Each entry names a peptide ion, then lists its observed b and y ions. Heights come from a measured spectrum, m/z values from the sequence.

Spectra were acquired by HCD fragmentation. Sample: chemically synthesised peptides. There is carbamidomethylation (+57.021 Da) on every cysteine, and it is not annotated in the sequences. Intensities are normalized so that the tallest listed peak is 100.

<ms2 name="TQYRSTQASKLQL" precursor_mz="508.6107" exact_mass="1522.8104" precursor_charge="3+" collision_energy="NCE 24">
<mz_values>1023.485 975.547 936.453 888.515 865.416 787.467 737.358 711.889 696.865 659.409 647.859 636.310 632.836 588.372 576.294 566.328 549.278 512.246 501.340 468.730 444.761 433.212 394.237 393.177 373.245 369.182 330.208 318.659 294.689 275.143 260.160 230.114 132.102</mz_values>
<intensity_values>0.8 0.3 0.8 0.2 1.4 2.6 4.0 8.5 5.4 18.0 100.0 3.5 2.4 10.8 0.4 6.3 0.7 0.8 2.0 4.1 0.4 9.0 2.0 1.1 1.7 3.9 1.4 1.0 0.4 0.9 2.7 38.4 6.6</intensity_values>
<ion>"b9" "y9" "b8" "y8" "b7" "y7" "b6" "y12++" "b12++" "y6" "y11++" "b5" "b11++" "y5" "b10++" "y10++" "b4" "b9++" "y4" "b8++" "y8++" "b7++" "y7++" "b3" "y3" "b6++" "y6++" "b5++" "y5++" "b4++" "y2" "b2" "y1"</ion>
</ms2>

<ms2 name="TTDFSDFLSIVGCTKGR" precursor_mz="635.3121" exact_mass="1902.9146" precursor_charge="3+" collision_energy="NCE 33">
<mz_values>1439.731 1352.699 1237.672 1090.604 977.520 901.941 890.488 851.417 814.325 793.903 777.404 720.369 678.335 676.853 667.257 621.314 619.340 545.805 489.263 461.283 445.747 389.205 360.235 339.671 318.130 232.140 203.103</mz_values>
<intensity_values>1.5 3.6 7.4 26.3 88.0 5.4 28.1 37.7 1.0 23.3 89.6 33.4 100.0 15.3 1.4 10.9 15.5 14.3 18.8 8.3 4.8 15.8 5.9 5.1 23.9 9.5 37.9</intensity_values>
<ion>"y13" "y12" "y11" "y10" "y9" "y16++" "y8" "y15++" "b7" "y14++" "y7" "y13++" "y6" "y12++" "b6" "y5" "y11++" "y10++" "y9++" "y4" "y8++" "y7++" "y3" "y6++" "b3" "y2" "b2"</ion>
</ms2>

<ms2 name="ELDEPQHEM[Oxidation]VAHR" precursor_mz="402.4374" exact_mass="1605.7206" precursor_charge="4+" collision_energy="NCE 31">
<mz_values>895.420 758.361 629.319 560.769 512.243 493.233 482.283 448.214 383.215 379.684 374.182 315.163 312.178 299.145 243.134 192.111 175.119 156.593</mz_values>
<intensity_values>15.3 16.9 10.4 100.0 11.6 1.9 32.0 56.5 64.8 6.1 72.6 4.1 37.8 1.5 1.3 5.2 32.7 2.3</intensity_values>
<ion>"y7" "y6" "y5" "y9++" "y8++" "y12+++" "y4" "y7++" "y3" "y6++" "y9+++" "y5++" "y2" "y7+++" "b2" "y3++" "y1" "y2++"</ion>
</ms2>

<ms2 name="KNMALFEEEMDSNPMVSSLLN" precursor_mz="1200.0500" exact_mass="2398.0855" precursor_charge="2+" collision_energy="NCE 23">
<mz_values>1539.645 1223.543 1134.023 1092.503 1077.481 1020.939 977.423 963.460 933.907 884.373 860.455 834.418 818.853 705.375 632.361 558.307 533.293 446.261 445.223 359.229 246.145</mz_values>
<intensity_values>21.3 19.7 100.0 18.4 53.3 21.4 39.9 24.2 94.2 32.6 94.6 24.5 23.2 43.3 15.0 34.0 64.5 14.7 16.2 24.5 29.6</intensity_values>
<ion>"b13" "b10" "b20++" "b9" "b19++" "b18++" "b17++" "b8" "b16++" "b15++" "y8" "b7" "b14++" "b6" "y6" "b5" "y5" "y4" "b4" "y3" "y2"</ion>
</ms2>

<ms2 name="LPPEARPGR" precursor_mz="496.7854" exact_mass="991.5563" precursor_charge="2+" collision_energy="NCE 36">
<mz_values>879.480 782.427 685.374 664.378 556.331 440.243 391.717 329.193 278.669 211.144 175.119</mz_values>
<intensity_values>3.7 35.0 2.9 1.0 5.1 100.0 19.7 6.6 10.1 7.3 5.9</intensity_values>
<ion>"y8" "y7" "y6" "b6" "y5" "y8++" "y7++" "y3" "y5++" "b2" "y1"</ion>
</ms2>

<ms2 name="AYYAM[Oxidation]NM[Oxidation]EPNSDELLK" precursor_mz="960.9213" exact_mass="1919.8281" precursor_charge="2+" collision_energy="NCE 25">
<mz_values>1774.730 1686.735 1661.646 1548.562 1523.672 1452.635 1305.599 1217.460 1191.556 1044.521 1006.365 925.403 915.478 877.322 843.871 762.339 726.821 704.383 653.303 617.350 616.244 502.324 469.208 398.171 373.281 260.197 235.108 147.113</mz_values>
<intensity_values>3.0 2.3 2.1 2.0 12.2 18.1 31.8 2.7 17.0 37.7 34.1 9.9 100.0 12.4 80.6 59.8 24.3 8.5 5.2 5.1 14.2 9.1 16.2 21.8 11.6 16.2 10.8 19.6</intensity_values>
<ion>"b15" "y14" "b14" "b13" "y13" "y12" "y11" "b10" "y10" "y9" "b8" "y15++" "y8" "b7" "y14++" "y13++" "y12++" "y6" "y11++" "y5" "b5" "y4" "b4" "b3" "y3" "y2" "b2" "y1"</ion>
</ms2>

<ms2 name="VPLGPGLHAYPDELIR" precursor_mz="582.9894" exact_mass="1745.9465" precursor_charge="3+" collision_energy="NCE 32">
<mz_values>1437.749 1380.727 1283.674 1226.653 1113.569 1005.552 976.510 905.473 842.488 824.446 775.920 771.451 742.409 719.378 690.867 673.841 645.357 642.341 634.392 613.830 557.288 530.330 503.279 488.759 453.240 421.748 401.287 386.229 371.708 367.234 310.213 288.203 197.128 175.119</mz_values>
<intensity_values>0.6 0.3 1.4 0.9 11.0 1.0 24.8 22.4 2.3 24.1 59.5 1.6 65.0 100.0 31.1 0.4 7.0 2.9 4.2 2.4 22.0 21.7 1.1 0.4 3.1 9.4 5.7 14.6 19.2 3.7 2.7 1.5 20.0 9.2</intensity_values>
<ion>"y13" "y12" "y11" "y10" "y9" "b10" "y8" "y7" "b9" "y15++" "y14++" "b8" "y6" "y13++" "y12++" "b13++" "y5" "y11++" "b7" "y10++" "y9++" "y4" "b10++" "y8++" "y7++" "b9++" "y3" "b8++" "y6++" "b4" "b3" "y2" "b2" "y1"</ion>
</ms2>

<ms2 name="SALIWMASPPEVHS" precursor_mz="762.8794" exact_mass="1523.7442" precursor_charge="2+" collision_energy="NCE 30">
<mz_values>1253.598 1140.514 954.435 860.433 823.394 773.401 752.357 702.364 665.325 571.324 568.273 385.245 342.177 272.160 243.109 159.076</mz_values>
<intensity_values>2.8 38.4 32.7 2.6 27.3 3.0 32.4 5.9 100.0 11.9 8.9 19.8 5.8 75.6 12.8 9.3</intensity_values>
<ion>"y11" "y10" "y9" "b8" "y8" "b7" "y7" "b6" "y6" "b5" "y5" "b4" "y3" "b3" "y2" "b2"</ion>
</ms2>

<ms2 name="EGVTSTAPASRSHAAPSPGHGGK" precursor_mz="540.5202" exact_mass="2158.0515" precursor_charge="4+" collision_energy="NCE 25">
<mz_values>886.943 878.448 843.427 807.411 792.903 757.385 736.374 712.350 708.858 677.344 676.831 671.656 658.336 646.304 641.313 639.321 625.314 591.631 575.267 562.620 552.289 551.773 529.267 528.938 505.259 475.236 474.219 455.236 439.728 404.209 387.187 368.690 286.140 276.648 261.156 204.134 199.611 187.071</mz_values>
<intensity_values>2.1 2.1 4.1 4.4 6.0 46.8 29.6 7.6 3.3 4.7 2.3 2.1 8.2 0.8 1.5 3.3 91.1 100.0 0.9 51.8 11.1 1.0 32.2 32.5 55.7 1.1 1.1 1.8 1.4 2.5 3.1 28.9 9.2 5.1 1.5 1.2 0.8 12.8</intensity_values>
<ion>"y19++" "y10" "y18++" "y9" "y17++" "y16++" "y8" "b15++" "y15++" "y22+++" "b14++" "b22+++" "y21+++" "b7" "b13++" "y7" "y20+++" "y19+++" "b6" "y18+++" "y6" "y12++" "b11++" "y17+++" "y16+++" "b15+++" "b5" "y5" "y10++" "y9++" "b4" "y8++" "b3" "y6++" "y3" "y2" "y4++" "b2"</ion>
</ms2>